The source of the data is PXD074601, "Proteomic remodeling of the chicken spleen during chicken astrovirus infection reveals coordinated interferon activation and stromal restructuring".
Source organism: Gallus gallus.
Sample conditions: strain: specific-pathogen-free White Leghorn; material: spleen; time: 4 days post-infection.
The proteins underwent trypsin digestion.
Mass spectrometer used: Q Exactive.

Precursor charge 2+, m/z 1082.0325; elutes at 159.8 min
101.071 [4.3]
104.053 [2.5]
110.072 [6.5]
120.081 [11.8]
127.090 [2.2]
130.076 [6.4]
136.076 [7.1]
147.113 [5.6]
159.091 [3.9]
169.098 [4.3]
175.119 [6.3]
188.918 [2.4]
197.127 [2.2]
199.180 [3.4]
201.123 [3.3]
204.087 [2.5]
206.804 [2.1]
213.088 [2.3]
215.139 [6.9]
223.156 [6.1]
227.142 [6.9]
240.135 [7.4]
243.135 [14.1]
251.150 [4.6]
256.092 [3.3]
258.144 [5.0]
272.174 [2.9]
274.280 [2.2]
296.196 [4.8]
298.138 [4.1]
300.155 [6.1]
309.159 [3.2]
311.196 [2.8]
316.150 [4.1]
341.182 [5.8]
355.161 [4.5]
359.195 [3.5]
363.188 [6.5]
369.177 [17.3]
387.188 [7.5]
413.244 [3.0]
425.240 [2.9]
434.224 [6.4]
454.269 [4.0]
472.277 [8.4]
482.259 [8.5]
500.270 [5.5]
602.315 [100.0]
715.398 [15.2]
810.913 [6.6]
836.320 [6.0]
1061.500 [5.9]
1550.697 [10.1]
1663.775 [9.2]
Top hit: LEGSILETDC[+45.9877]DILIPAASEK, 0.99
Modifications: methylthio (MMTS) blocking on C10
Error: +0.8 ppm
Intensity explained: 63%
Cleavages seen: 10 of 19
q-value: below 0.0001
Order not shown by the fragments: L1-E2, E7-L13, P15-A16, S18-E19
Peak annotations: y1+ +K 147.113, y3+ +SE 363.188, y4+ +A 434.224, y6+ +PA 602.315, y7+ +I 715.398, y14+ 1550.697, y15+ +L 1663.775, b2+ +LE 243.135, b3+ +G 300.155, b4+ +S 387.188, b5+ +I 500.270, y2-H2O+ 258.144, b4-H2O+ 369.177, b5-H2O+ 482.259, a2+ 215.139, a4+ 359.195, a5+ 472.277, internal-PA 169.098, internal-SI 201.123, internal-PAA 240.135